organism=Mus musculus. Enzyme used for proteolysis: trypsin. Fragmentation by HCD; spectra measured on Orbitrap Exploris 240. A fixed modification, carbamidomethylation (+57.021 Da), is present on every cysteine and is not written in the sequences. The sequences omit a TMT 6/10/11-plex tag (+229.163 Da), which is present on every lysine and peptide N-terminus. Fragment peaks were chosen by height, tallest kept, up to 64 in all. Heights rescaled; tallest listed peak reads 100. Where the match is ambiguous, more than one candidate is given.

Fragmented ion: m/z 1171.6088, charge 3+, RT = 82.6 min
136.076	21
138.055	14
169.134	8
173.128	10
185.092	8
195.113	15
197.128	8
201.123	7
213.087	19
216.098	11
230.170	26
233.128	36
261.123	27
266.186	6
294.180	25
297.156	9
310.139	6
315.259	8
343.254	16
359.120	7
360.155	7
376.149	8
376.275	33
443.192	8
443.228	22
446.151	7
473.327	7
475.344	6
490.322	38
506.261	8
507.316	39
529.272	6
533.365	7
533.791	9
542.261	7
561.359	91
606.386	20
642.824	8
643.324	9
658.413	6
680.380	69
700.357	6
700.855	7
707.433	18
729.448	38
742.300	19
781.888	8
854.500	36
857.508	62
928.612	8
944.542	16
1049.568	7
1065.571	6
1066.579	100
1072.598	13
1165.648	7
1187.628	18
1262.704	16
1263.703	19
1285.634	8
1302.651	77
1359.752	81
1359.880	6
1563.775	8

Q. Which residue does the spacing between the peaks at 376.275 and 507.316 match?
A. That is a gap of 131.041, so it matches methionine (M) (residue mass 131.040).

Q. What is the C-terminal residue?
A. Lysine (K).

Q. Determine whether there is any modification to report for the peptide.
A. No, none.

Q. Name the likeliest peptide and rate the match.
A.
1. LFAPAQSQDDPYLSIYDPPVPDFTVMK [99%]

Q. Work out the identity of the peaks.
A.
| m/z | ion |
|---|---|
| 136.076 | immonium Y |
| 169.134 | internal-PV-CO |
| 173.128 | internal-LS-CO |
| 185.092 | internal-DP-CO |
| 195.113 | internal-PP |
| 197.128 | internal-PV |
| 201.123 | internal-LS |
| 213.087 | internal-DP |
| 216.098 | internal-QS |
| 230.170 | cleaved tag |
| 233.128 | internal-PY-CO |
| 261.123 | internal-PY |
| 294.180 | internal-PPV |
| 297.156 | internal-PAQ |
| 310.139 | internal-DPP |
| 315.259 | a1 |
| 343.254 | b1 |
| 359.120 | internal-QDD |
| 360.155 | internal-PDF |
| 376.149 | internal-DPY |
| 376.275 | y1 |
| 446.151 | internal-SQDD |
| 490.322 | b2 |
| 506.261 | internal-PPVPD |
| 507.316 | y2 |
| 533.365 | a3 |
| 533.791 | y7^2 |
| 561.359 | b3 |
| 606.386 | y3 |
| 658.413 | b4 |
| 680.380 | y10^2 |
| 707.433 | y4 |
| 729.448 | b5 |
| 854.500 | y5 |
| 857.508 | b6 |
| 944.542 | b7 |
| 1066.579 | y7 |
| 1072.598 | b8 |
| 1165.648 | y8 |
| 1187.628 | b9 |
| 1262.704 | y9 |
| 1263.703 | y9 iso1 |
| 1285.634 | b10-NH3 |
| 1302.651 | b10 |
| 1359.752 | y10 |